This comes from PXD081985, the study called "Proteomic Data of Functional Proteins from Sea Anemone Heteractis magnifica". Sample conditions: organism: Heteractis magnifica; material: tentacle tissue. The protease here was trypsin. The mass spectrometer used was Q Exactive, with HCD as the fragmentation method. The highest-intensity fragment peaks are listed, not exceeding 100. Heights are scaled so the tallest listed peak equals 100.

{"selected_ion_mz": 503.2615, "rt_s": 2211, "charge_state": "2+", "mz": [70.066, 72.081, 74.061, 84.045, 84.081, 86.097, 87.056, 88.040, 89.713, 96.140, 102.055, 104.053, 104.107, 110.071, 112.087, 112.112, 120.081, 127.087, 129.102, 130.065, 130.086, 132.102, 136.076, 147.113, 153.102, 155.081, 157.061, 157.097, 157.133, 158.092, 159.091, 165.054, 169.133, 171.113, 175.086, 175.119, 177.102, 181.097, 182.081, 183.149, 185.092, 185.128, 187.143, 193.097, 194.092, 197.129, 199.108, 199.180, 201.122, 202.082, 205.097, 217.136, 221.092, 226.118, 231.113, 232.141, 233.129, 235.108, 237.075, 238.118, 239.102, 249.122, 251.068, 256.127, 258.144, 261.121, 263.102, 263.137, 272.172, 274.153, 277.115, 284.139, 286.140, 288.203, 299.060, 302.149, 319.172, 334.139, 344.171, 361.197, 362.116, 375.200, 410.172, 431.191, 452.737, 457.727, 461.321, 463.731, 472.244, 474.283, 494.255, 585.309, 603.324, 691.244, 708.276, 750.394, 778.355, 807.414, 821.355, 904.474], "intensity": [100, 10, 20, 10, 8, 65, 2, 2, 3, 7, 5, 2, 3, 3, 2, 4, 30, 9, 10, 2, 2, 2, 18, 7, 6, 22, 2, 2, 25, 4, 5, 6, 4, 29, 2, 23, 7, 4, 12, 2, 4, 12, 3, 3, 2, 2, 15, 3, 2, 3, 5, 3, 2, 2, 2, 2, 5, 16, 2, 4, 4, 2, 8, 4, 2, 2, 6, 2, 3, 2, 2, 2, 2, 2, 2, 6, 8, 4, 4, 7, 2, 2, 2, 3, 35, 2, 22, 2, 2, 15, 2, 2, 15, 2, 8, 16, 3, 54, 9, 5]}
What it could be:
- TPGFEIWR - 0.99
Mods: none
Formula: C48H68N12O12
Monoisotopic mass: 1004.5080 Da
Measured neutral mass: 1004.508 Da
Peak labels: 70.066 immonium P | 74.061 a1+ | 84.045 immonium E-H2O | 86.097 immonium L/I | 102.055 immonium E | 112.087 immonium R-NH3 | 120.081 immonium F | 127.087 internal PG-CO | 155.081 internal PG | 158.092 y1-NH3+ | 159.091 immonium W | 171.113 a2+ | 175.119 y1+ | 177.102 internal GF-CO | 181.097 b2-H2O+ | 199.108 b2+ | 205.097 internal GF | 238.118 b3-H2O+ | 249.122 internal FE-CO | 256.127 b3+ | 277.115 internal FE | 302.149 internal PGF | 334.139 internal GFE | 344.171 y2-NH3+ | 361.197 y2+ | 431.191 internal PGFE | 452.737 y7++ | 474.283 y3+ | 494.255 precursor-H2O++ | 585.309 y4-H2O+ | 603.324 y4+ | 750.394 y5+ | 807.414 y6+ | 904.474 y7+